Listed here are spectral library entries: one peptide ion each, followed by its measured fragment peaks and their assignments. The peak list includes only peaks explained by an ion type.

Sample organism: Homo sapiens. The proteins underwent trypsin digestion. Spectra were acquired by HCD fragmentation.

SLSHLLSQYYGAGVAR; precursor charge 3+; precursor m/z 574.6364
[
856.4411 (13) = y8
720.3961 (70) = b7-H2O
693.3694 (19) = y7
651.3821 (6) = b6
538.2993 (8) = b5
530.3058 (33) = y6
520.2792 (23) = b5-H2O
473.2856 (6) = y5
407.1964 (60) = b4-H2O
402.2448 (8) = y4
201.1225 (30) = b2
175.1195 (9) = y1
173.1283 (34) = a2
136.0757 (100) = imm. Y
]
Assignment confidence: high